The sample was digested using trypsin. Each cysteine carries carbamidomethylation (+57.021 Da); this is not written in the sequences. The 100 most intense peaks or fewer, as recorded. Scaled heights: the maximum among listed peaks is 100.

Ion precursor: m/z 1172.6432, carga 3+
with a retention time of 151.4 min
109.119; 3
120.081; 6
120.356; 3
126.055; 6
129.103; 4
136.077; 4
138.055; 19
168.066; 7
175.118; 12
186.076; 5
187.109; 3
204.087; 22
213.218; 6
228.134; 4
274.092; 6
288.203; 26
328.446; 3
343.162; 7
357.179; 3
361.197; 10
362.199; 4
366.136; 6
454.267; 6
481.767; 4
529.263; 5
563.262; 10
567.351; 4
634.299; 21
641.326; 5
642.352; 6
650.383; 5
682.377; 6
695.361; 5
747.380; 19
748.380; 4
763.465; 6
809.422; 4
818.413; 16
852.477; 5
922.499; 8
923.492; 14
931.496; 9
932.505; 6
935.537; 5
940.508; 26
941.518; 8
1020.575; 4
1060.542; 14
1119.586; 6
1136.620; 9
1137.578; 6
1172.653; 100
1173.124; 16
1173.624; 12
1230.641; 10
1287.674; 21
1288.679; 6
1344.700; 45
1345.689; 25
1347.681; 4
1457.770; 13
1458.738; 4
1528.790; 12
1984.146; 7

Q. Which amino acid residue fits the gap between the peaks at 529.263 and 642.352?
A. The spacing of 113.089 matches leucine or isoleucine (L/I), whose residue mass is 113.084.

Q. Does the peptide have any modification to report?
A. Nope.

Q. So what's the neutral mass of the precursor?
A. 3514.908 Da, found by subtracting 1.00728 from the m/z and multiplying the difference by 3.

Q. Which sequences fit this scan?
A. SVINDIANLPVPTIAAIDGLALGGGLELALACDIR
Confidence: firm

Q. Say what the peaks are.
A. 175.118 y1, 187.109 b2, 228.134 IN internal, 288.203 y2, 343.162 IND internal, 357.179 AIDG internal, 454.267 PTIAA internal, 529.263 b5, 563.262 y4, 567.351 PTIAAI internal, 634.299 y5, 642.352 b6, 695.361 b7-H2O, 747.380 y6, 748.380 y6+i, 809.422 b8-H2O, 818.413 y7, 922.499 b9-H2O, 923.492 b9-NH3, 931.496 y8, 932.505 y8+i, 940.508 b9, 941.518 b9+i, 1060.542 y9, 1119.586 b11-NH3, 1136.620 b11, 1230.641 y11, 1287.674 y12, 1288.679 y12+i, 1344.700 y13, 1457.770 y14, 1528.790 y15